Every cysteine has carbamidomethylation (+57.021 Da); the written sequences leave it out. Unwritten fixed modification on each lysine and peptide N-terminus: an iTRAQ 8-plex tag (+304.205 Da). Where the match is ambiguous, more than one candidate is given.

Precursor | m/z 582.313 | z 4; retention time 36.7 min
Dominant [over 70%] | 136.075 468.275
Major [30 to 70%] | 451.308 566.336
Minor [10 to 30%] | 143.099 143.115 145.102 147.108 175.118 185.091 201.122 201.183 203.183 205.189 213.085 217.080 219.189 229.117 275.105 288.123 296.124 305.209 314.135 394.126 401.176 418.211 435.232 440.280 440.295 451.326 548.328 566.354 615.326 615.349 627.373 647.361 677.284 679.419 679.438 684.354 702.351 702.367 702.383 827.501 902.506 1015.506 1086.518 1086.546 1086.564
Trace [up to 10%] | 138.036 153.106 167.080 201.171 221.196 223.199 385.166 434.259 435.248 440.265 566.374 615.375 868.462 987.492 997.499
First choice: YFSPSEAVEYGIIDK
Probability correct: 0.99
Mods: only the fixed ones
Chemical formula: C94[13C]14H164N22[15N]2O32
Intensity explained: 38%
Bond coverage: 8 of 14
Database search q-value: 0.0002
Source protein: ATP-dependent Clp protease proteolytic subunit (Ahy_B01g053523, A0A445ARW4)
Protein positions: 275-289
Precursor neutral mass: 2325.223 Da
Residues the ladder does not order: P4-E6, V8-I12
Fragment matches: imm(Y) = 136.075, b1 = 468.275, b3 = 702.383, b3-H2O = 684.354, y2 = 566.354, internal PSE-H2O = 296.124, b7 = 1086.546, b2 = 615.349, y1 = 451.326, y2-H2O = 548.328, y3 = 679.438, y9-H2O^2 = 647.361, a1 = 440.280, internal PSE = 314.135, internal SEA = 288.123, b6 = 1015.506, b6-H2O = 997.499, b5-H2O = 868.462

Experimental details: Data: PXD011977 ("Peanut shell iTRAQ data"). The biological source of the sample is Arachis hypogaea. Experimental condition: run type: fraction series; material: shell; extract: high-pH reversed-phase peptide fraction; itraq channels: mixed treatment conditions. Enzyme used for proteolysis: trypsin. Measurements were performed with TripleTOF 5600 as the instrument.